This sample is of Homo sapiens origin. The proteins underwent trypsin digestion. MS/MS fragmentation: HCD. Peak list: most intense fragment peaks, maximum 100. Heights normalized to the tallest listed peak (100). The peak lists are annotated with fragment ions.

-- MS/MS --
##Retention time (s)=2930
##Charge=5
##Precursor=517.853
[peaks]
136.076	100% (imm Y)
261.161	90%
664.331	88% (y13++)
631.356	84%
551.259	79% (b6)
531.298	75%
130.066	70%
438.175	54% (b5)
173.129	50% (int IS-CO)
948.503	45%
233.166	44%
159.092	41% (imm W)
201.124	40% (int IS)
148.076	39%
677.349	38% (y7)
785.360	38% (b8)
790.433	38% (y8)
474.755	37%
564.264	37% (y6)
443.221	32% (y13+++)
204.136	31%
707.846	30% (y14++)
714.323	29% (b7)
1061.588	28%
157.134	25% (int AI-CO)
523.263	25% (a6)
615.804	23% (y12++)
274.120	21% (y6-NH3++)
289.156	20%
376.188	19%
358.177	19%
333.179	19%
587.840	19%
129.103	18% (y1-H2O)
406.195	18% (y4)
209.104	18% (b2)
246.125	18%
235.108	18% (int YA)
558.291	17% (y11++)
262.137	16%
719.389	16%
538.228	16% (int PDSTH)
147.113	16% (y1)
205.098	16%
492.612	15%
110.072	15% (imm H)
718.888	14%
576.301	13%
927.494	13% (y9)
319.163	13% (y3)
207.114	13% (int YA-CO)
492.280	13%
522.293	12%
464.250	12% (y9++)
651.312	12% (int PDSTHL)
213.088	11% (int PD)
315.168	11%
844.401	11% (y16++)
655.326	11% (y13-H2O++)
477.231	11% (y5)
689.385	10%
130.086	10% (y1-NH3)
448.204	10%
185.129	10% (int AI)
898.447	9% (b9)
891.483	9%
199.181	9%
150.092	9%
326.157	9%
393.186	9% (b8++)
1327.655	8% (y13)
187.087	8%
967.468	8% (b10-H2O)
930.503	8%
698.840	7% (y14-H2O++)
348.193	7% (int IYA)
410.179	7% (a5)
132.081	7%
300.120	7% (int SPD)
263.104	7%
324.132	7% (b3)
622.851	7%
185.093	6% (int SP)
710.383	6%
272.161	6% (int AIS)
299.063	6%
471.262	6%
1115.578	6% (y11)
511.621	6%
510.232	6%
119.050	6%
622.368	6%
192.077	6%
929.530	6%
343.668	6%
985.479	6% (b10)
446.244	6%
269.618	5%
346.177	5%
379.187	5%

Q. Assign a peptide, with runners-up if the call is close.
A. AHDGGIYAISWSPDSTHLLSASGDK
How sure: 99%